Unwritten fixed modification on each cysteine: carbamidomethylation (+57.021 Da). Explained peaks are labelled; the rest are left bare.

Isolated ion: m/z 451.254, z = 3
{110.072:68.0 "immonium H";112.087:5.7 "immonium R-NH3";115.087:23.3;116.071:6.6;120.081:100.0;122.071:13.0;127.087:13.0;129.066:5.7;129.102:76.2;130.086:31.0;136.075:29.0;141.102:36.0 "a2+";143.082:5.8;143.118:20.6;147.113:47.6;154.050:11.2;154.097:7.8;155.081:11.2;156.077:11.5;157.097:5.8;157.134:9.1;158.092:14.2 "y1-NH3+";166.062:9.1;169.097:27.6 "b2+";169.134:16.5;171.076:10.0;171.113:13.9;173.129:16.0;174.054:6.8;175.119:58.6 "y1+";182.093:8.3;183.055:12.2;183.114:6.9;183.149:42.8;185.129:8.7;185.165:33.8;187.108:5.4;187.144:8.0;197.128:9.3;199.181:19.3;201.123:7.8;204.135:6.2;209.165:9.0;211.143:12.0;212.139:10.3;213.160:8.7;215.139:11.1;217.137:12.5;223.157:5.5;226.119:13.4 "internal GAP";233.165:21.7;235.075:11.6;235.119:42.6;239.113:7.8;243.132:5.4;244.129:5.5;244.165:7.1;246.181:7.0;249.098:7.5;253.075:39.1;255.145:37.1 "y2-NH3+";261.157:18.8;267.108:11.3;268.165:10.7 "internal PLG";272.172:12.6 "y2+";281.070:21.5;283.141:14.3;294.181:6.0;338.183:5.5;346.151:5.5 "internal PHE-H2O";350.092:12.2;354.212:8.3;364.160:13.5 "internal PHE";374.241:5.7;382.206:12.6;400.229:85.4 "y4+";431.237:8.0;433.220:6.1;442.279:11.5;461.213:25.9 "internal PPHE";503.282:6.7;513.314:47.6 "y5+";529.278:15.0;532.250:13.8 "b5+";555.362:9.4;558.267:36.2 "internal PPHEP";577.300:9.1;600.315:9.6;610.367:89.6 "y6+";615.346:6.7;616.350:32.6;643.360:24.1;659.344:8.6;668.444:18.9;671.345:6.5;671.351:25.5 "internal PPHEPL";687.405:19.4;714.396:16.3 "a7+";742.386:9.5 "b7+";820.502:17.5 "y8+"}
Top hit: APPHEPLPLGAPR
Confidence: confident
Modifications: none
Calculated mass: 1350.7408 Da
Share of listed intensity explained: 36%
Cleavages seen: 7 of 12
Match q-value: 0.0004
Observed mass: 1350.740 Da
Stretches of unproven order: A1-P2, P3-E5, P6-L7, G10-A11

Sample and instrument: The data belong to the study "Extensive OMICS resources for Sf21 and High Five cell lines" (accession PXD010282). Species listed for the study: Spodoptera frugiperda and Trichoplusia ni. Sample conditions: strain: Sf21; material: cells; extract: tryptic peptides, high pH reversed-phase prefractionated; method: MaxQuant Andromeda peak list, HCD FTMS. Digestion protease: trypsin. Peaks come from MaxQuant's processed lists, in which most multiply charged fragments are given as 1+.